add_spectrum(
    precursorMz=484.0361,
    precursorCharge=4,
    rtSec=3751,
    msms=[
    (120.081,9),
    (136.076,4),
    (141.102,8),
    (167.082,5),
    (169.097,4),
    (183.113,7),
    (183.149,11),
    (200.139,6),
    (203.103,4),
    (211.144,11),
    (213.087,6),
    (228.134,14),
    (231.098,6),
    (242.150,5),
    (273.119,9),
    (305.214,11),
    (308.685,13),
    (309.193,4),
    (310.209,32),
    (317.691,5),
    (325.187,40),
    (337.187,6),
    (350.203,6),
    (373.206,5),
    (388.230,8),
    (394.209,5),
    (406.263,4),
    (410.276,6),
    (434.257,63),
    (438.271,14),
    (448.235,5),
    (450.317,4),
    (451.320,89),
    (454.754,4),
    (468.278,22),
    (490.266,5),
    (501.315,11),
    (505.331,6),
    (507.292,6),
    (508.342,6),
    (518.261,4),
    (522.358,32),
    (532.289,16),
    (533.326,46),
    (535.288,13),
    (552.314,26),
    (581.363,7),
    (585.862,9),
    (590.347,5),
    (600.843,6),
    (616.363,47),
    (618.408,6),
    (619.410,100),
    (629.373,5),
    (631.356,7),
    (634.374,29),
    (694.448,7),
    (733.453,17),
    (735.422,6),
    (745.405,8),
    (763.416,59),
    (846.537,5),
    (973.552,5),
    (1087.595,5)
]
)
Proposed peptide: [+304.2071]-EVTEPLNLNPAK[+304.2071] (near certain, 99%)
Theoretical neutral mass: 1932.1177 Da
Mass error: -1.3 ppm
Matched intensity: 75%
Cleavages seen: 10 of 11
Order not fixed by the main ion series: P5-L6
Peaks accounted for:
- 141.102: internal PA-CO
- 169.097: internal PA
- 183.149: internal PL-CO
- 200.139: internal LN-CO
- 203.103: internal TE-CO
- 211.144: internal PL
- 213.087: internal TE-H2O
- 228.134: internal LN
- 231.098: internal TE
- 305.214: intact tag
- 310.209: y3++
- 325.187: internal PLN
- 406.263: a1+
- 434.257: b1+
- 438.271: internal PLNL
- 451.320: y1+
- 505.331: a2+
- 522.358: y2+
- 533.326: b2+
- 552.314: internal PLNLN
- 585.862: y8++
- 616.363: b3-H2O+
- 619.410: y3+
- 634.374: b3+
- 733.453: y4+
- 735.422: a4+
- 745.405: b4-H2O+
- 763.416: b4+
- 846.537: y5+
- 973.552: b6+
- 1087.595: b7+

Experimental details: Sample species: Mus musculus. Conditions of this sample: extract: streptavidin-enriched biotinylated proteins; fraction: fraction 5. The proteins were cleaved with trypsin. Fragmentation: HCD.